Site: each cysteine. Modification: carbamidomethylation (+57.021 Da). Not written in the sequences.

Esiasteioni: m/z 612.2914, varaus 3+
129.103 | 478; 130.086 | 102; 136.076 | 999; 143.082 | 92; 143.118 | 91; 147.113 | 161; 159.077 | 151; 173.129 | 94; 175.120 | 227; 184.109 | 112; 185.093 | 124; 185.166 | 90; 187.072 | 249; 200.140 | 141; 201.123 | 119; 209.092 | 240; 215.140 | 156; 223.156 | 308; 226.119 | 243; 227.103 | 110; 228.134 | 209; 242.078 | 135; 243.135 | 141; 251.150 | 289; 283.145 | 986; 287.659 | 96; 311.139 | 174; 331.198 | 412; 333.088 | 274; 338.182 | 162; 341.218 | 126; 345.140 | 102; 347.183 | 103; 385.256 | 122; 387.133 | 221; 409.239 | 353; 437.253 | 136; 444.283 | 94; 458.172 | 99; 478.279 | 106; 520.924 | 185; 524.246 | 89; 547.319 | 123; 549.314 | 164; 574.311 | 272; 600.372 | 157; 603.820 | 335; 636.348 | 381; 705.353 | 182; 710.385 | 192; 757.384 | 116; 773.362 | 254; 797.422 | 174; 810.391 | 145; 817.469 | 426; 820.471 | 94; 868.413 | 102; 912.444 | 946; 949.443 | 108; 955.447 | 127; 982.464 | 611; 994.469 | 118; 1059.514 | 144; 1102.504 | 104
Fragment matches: y1 +R = 175.12, y2 +Y = 338.18, y3 +V = 437.25, y4 +H = 574.31, y4++ = 287.66, y5 +M = 705.35, y6 +Y = 868.41, y7 +S = 955.45, b2 +HL = 251.15, b4 +NL = 478.28, b5 +A = 549.31, b3-H2O = 347.18, b9-H2O = 949.44, a2 = 223.16, internal-LNL = 341.22, imm(Y) = 136.08
Top candidate: HLNLAEN(deam)SSYMHVYR 85% / HLNLAENSSYMHVYR with an M+1 precursor 5%
The extra dalton could be deamidation or an isotope peak.
Monoisotopic mass: 1833.8468 Da
Share of listed intensity explained: 25%
Bond coverage: 10 of 14
Protein: Protein kinase C and casein kinase substrate in neurons protein 1 (Pacsin1, Q61644)
Location: 252-266
Observed mass: 1833.852 Da
Residues the ladder does not order: H1-L2, N3-L4, E6-S8

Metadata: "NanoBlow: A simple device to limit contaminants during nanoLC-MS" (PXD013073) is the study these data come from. Derived from Mus musculus. Experimental condition: material: brain tryptic digest; dose: 100 ng peptide injected. enzyme=trypsin. Note that the data were acquired on Q Exactive with HCD fragmentation.